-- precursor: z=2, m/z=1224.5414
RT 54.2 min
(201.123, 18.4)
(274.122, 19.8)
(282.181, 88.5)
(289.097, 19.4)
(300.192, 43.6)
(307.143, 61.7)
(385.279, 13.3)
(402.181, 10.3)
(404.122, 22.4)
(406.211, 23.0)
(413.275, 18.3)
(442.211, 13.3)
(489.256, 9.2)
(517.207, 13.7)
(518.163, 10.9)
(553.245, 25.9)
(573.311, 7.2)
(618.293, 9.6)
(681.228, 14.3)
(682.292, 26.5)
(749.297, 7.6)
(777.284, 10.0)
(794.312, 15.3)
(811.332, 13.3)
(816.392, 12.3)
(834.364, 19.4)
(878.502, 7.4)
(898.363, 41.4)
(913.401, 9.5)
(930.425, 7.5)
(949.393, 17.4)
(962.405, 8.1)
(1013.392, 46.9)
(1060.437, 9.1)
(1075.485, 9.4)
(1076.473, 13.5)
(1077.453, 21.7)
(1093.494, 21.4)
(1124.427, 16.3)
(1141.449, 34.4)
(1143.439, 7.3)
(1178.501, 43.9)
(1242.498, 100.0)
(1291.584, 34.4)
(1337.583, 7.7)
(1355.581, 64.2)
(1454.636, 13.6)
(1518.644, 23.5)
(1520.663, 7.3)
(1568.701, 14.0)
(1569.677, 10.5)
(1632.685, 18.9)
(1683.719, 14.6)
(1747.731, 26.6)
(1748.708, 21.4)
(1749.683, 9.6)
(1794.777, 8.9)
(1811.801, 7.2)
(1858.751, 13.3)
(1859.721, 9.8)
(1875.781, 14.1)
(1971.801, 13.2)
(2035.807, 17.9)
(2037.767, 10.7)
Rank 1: LSVLC(+57.02)QDNYLTQDSEEM(+15.99)VC(+57.02)K - 0.99
Monoisotopic mass: 2447.0655 Da; Cleavages seen: 16 of 19; Protein: Complement factor H (Cfh, P06909); Residues: 832-851; Neutral mass: 2447.068 Da; Order taken from the database: L1-S2, Q6-D7, C19-K20
Fragment assignments:
b2	201.12
internal-LC(+57.02)	274.12
b3-H2O	282.18
internal-C(+57.02)Q	289.10
b3	300.19
y2	307.14
a4	385.28
internal-LC(+57.02)Q	402.18
internal-C(+57.02)QD	404.12
y3	406.21
b4	413.28
internal-LC(+57.02)QD	517.21
internal-C(+57.02)QDN	518.16
y4	553.25
b5	573.31
y5-CH4SO	618.29
y5	682.29
y6-NH3	794.31
y6	811.33
b7	816.39
y7-CH4SO	834.36
y7	898.36
b8-NH3	913.40
y8-CH4SO	949.39
y8	1013.39
b9-H2O	1075.49
b9-NH3	1076.47
y9-CH4SO	1077.45
b9	1093.49
y9-NH3	1124.43
y9	1141.45
y10-CH4SO	1178.50
y10	1242.50
y11-CH4SO	1291.58
y11-H2O	1337.58
y11	1355.58
y12	1518.64
y13	1632.69
y14-CH4SO	1683.72
y15-NH3	1858.75
y15	1875.78
y16-CH4SO	1971.80
y16	2035.81

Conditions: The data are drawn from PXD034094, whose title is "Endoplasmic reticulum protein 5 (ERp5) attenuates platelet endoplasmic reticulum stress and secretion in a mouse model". Sample species: Mus musculus. Recorded for this sample: genotype: wild type; material: platelet releasate; treatment: thrombin 0.5 U/ml; time: 5 min; sex: male. Digestion: trypsin. Fragmentation: HCD; instrument: Q Exactive HF.